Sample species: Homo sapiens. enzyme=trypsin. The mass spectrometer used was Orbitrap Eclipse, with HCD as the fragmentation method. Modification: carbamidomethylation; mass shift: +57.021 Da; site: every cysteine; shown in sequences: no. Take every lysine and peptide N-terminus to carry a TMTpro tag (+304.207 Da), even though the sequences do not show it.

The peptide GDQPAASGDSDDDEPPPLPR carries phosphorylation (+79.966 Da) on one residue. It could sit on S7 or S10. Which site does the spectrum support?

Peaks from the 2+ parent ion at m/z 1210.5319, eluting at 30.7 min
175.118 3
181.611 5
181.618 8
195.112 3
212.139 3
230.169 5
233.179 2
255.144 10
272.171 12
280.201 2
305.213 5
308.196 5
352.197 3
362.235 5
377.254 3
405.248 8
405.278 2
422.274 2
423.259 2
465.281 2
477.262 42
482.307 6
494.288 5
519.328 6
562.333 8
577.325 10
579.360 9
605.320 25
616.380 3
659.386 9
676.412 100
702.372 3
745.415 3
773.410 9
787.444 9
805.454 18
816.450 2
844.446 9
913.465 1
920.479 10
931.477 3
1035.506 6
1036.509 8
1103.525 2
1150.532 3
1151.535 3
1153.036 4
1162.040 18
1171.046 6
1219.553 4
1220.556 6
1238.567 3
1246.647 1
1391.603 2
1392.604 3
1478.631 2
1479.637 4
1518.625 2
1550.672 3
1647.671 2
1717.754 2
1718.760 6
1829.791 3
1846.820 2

The modification lies on S10, hence GDQPAASGDS[Phospho]DDDEPPPLPR. It is S10, and not S7, that fits b7 at 931.477 and b9 at 1103.525.

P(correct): 0.99
Marked peaks:
175.118,y1
272.171,y2
482.307,y4
579.360,y5
676.412,y6
805.454,y7
920.479,y8
1035.506,y9
1150.532,y10
362.235,b1
477.262,b2
605.320,b3
702.372,b4
773.410,b5
844.446,b6
931.477,b7
1103.525,b9
255.144,y2-NH3
465.281,y4-NH3
562.333,y5-NH3
659.386,y6-NH3
787.444,y7-H2O
1219.553,y11-H3PO4
1391.603,y13-H3PO4
1478.631,y14-H3PO4
1717.754,y17-H3PO4
913.465,b7-H2O
577.325,a3
745.415,a5
816.450,a6
195.112,int PP
308.196,int PPL
405.248,int PPPL
305.213,whole tag
1151.535,y10 13C